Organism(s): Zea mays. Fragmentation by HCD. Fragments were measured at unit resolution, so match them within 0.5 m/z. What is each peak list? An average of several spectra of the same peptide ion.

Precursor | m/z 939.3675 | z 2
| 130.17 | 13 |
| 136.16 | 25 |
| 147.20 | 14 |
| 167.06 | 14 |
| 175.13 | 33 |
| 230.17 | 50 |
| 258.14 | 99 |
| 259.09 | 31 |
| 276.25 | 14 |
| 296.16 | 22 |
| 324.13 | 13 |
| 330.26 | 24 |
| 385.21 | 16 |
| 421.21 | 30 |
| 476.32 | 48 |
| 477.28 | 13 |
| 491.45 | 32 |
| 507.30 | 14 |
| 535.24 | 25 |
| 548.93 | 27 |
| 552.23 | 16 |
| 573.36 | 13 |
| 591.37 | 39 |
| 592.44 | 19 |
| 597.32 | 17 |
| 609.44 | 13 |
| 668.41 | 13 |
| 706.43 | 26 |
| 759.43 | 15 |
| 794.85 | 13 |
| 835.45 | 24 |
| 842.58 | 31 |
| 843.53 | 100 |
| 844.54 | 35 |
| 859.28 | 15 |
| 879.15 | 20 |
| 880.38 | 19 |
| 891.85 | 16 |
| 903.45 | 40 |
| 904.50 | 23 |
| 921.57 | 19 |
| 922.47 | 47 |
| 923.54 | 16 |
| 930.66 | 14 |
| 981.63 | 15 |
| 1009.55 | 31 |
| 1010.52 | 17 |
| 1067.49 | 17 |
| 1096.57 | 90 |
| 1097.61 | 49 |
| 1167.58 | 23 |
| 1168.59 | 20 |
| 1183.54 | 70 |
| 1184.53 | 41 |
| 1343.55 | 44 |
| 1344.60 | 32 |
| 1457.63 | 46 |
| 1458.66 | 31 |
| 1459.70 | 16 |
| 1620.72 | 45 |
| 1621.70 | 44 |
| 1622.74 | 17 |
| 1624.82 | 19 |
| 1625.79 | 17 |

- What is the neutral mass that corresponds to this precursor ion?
  Using (m/z − 1.00728) × 2, the mass is 1876.720 Da.

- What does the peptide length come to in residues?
  Its length is 16 residues.

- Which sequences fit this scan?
  #1 PC(+57.02)YNC(+57.02)SSSSEDDSLTR - confident, 99%

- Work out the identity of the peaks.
  136.16 imm. Y, 175.13 y1, 230.17 a2, 258.14 b2, 276.25 y2, 421.21 b3, 476.32 y4, 477.28 y4 isotope, 507.30 a4, 535.24 b4, 548.93 y10 2+, 573.36 y5-H2O, 591.37 y5, 706.43 y6, 835.45 y7, 922.47 y8, 923.54 y8 isotope, 930.66 parent-H2O 2+, 1009.55 y9, 1010.52 y9 isotope, 1096.57 y10, 1097.61 y10 isotope, 1183.54 y11, 1184.53 y11 isotope, 1343.55 y12, 1344.60 y12 isotope, 1457.63 y13, 1458.66 y13 isotope, 1620.72 y14, 1621.70 y14 isotope

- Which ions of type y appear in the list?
  y1, y2, y4, y5, y6, y7, y8, y9, y10, y11, y12, y13 and y14.

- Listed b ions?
  b2, b3 and b4.

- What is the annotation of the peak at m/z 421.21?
  Identity of m/z 421.21: b3 - the first 3 residues (PCY), charge 1+.